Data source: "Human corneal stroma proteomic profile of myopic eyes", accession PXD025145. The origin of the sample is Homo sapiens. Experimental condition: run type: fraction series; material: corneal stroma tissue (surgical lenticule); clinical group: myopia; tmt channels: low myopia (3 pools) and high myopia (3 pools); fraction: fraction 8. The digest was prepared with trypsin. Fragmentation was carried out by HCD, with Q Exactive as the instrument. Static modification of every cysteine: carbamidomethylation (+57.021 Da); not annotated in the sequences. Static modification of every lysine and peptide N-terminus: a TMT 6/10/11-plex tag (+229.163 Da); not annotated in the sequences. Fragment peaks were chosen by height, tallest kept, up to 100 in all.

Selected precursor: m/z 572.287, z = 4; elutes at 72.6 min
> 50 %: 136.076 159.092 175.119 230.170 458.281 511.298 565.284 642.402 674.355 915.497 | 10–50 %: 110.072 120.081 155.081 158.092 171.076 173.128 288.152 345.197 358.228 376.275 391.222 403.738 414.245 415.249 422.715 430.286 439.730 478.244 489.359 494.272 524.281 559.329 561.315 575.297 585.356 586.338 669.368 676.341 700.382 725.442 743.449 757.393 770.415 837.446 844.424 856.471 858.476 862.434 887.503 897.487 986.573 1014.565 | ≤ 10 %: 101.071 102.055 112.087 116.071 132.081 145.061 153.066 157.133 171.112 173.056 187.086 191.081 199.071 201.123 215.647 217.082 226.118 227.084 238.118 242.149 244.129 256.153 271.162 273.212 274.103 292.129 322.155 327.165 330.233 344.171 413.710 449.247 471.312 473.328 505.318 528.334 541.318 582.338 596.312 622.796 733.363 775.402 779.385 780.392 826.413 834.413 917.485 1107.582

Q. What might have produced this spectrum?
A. DITDTSIGAYWTSAPGM(ox)VR 98%

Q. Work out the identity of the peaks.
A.
112.087  Imm-R-NH3
136.076  Imm-Y
158.092  y1-NH3
159.092  Imm-W
175.119  y1
226.118  int APG
230.170  whole tag
242.149  int IGA
256.153  y5-CH4SO++
288.152  y5++
292.129  int GAY
345.197  b1
414.245  y4-CH4SO
430.286  a2
458.281  b2
478.244  y4
511.298  y5-CH4SO
541.318  b3-H2O
559.329  b3
575.297  y5
582.338  y6-CH4SO
669.368  y7-CH4SO
674.355  b4
733.363  y7
757.393  b5-H2O
770.415  y8-CH4SO
775.402  b5
834.413  y8
844.424  b6-H2O
862.434  b6

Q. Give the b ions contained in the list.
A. b1, b2, b3, b4, b5 and b6.